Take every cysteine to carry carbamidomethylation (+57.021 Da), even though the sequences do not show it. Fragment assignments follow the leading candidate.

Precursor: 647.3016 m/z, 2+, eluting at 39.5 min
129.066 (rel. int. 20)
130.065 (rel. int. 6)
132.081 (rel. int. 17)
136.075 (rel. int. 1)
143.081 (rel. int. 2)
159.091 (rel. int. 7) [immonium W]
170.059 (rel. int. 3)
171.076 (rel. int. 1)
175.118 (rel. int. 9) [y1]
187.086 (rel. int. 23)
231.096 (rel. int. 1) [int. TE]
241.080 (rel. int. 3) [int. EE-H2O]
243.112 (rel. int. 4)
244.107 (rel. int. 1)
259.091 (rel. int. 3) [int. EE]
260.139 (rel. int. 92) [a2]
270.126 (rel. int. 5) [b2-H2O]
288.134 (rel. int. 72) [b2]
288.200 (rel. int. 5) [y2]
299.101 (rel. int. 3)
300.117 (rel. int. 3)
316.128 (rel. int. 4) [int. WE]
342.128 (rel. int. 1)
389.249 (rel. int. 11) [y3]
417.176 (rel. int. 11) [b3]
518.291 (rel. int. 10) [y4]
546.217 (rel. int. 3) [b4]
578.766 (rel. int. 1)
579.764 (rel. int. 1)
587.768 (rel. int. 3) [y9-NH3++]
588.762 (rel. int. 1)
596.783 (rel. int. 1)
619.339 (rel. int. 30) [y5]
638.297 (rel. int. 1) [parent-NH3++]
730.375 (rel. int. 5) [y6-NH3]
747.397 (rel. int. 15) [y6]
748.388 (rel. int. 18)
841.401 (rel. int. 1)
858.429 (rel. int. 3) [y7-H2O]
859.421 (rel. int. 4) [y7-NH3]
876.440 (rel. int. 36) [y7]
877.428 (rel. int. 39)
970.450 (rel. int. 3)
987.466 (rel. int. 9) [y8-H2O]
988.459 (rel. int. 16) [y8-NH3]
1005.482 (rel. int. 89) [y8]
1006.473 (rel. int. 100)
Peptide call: TWEEQTETLR with an M+1 precursor
Estimated confidence: about even, 55%
Alternatives: TWEEQ(+0.98)TETLR (less likely, 35%)
Precursor neutral mass: 1292.589 Da (M+1 peak)

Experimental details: The biological material was derived from Homo sapiens. The digesting enzyme was trypsin. Fragmentation type: HCD.